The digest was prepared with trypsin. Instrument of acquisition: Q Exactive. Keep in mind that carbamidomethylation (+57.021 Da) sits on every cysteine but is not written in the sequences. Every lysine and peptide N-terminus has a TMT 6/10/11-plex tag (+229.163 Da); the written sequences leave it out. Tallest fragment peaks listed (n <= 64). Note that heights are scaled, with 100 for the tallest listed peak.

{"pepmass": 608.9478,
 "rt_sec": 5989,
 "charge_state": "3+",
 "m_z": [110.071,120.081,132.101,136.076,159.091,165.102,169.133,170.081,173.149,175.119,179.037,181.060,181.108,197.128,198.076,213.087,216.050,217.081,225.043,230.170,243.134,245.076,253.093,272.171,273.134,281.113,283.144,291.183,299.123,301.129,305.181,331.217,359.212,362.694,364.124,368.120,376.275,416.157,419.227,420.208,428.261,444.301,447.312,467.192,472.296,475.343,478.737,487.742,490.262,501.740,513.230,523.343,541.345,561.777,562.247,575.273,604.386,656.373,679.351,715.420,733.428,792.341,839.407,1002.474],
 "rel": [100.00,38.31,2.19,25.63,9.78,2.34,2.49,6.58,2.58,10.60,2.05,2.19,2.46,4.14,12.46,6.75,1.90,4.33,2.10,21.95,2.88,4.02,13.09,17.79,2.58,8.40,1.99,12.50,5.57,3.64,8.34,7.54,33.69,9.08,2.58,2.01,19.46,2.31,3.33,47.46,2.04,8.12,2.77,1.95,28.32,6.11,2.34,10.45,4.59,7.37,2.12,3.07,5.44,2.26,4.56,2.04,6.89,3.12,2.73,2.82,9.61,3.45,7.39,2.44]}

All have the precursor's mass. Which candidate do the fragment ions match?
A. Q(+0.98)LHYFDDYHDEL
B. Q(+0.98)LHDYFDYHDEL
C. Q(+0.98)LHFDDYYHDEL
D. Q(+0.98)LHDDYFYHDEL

D, sequence Q(+0.98)LHDDYFYHDEL.

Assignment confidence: almost certain, 99%
Peak annotations: {"110.071": "immonium H", "120.081": "immonium F", "132.101": "y1", "136.076": "immonium Y", "217.081": "int(DE-CO)", "230.170": "intact tag", "243.134": "y2-H2O", "245.076": "int(DE)", "253.093": "int(HD)", "273.134": "int(YH-CO)", "301.129": "int(YH)", "305.181": "b3²⁺", "331.217": "a1", "359.212": "b1", "362.694": "b4²⁺", "368.120": "int(HDD)", "416.157": "int(YHD)", "420.208": "b5²⁺", "444.301": "a2", "472.296": "b2", "501.740": "b6²⁺", "513.230": "y4", "575.273": "b7²⁺", "839.407": "b5", "1002.474": "b6"}